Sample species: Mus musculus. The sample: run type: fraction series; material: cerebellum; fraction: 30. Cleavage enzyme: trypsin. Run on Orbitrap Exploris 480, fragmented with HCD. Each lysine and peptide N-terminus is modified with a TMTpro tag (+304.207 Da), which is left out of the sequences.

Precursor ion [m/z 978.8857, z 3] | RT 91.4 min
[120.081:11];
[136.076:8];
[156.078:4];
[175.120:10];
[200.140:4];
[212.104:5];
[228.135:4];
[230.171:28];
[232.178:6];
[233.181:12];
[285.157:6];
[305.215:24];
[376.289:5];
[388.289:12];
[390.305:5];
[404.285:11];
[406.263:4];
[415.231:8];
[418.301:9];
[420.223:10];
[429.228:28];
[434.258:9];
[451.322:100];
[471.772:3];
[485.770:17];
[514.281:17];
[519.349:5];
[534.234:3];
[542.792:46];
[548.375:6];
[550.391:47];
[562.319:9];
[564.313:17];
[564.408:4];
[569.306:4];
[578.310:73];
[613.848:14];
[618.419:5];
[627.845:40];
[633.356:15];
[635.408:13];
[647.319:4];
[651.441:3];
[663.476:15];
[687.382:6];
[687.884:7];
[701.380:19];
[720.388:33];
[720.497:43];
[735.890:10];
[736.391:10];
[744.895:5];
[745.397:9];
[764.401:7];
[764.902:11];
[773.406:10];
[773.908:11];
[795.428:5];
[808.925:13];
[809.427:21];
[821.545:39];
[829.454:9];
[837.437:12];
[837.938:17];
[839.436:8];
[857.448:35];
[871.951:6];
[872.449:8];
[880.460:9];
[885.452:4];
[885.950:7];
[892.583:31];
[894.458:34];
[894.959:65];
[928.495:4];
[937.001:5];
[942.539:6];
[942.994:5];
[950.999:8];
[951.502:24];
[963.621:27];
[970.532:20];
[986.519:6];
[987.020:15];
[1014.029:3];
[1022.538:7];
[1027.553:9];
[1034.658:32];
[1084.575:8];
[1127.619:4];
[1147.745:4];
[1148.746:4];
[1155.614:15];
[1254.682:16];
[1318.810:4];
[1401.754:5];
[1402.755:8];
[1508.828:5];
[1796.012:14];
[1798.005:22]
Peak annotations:
ion	m/z
y_1	451.32
y_2	550.39
y_3	663.48
y_4	720.50
y_5	821.55
y_6	892.58
y_7	963.62
y_8	1034.66
y_9	1147.75
y_11	1318.81
b_1	434.26
b_2	562.32
b_3	633.36
b_4	720.39
b_5	857.45
b_5(2+)	429.23
b_6	970.53
b_6(2+)	485.77
b_7	1027.55
b_7(2+)	514.28
b_8	1084.58
b_8(2+)	542.79
b_9	1155.61
b_9(2+)	578.31
b_10	1254.68
b_10(2+)	627.85
b_11	1401.75
b_11(2+)	701.38
b_12(2+)	744.90
b_13(2+)	773.41
b_14(2+)	808.93
b_15(2+)	837.44
b_16(2+)	894.46
b_17(2+)	951.00
b_18(2+)	986.52
b_5-18	839.44
b_5-18(2+)	420.22
b_9-18(2+)	569.31
b_12-18(2+)	735.89
b_13-18(2+)	764.40
b_16-18(2+)	885.45
b_16-17(2+)	885.95
a_1	406.26
a_5	829.45
a_6	942.54
a_9	1127.62
internal-NI-28	200.14
internal-NI	228.14
internal-GNI	285.16
imm F	120.08
tag ion	305.22
b_12-18(2+) iso1	736.39
b_12(2+) iso1	745.40
b_13-18(2+) iso1	764.90
b_13(2+) iso1	773.91
b_14(2+) iso1	809.43
b_15(2+) iso1	837.94
b_16(2+) iso1	894.96
y_9 iso1	1148.75
b_11 iso1	1402.76
Candidate peptides:
- EQASHLGGAVFSGAGNIAAATGLVK	almost certain
Chemical formula: C117[13C]14H214N32[15N]4O39; Mass error: +4.5 ppm; Share of listed intensity explained: 76%; Measured neutral mass: 2933.635 Da; Order taken from the database: none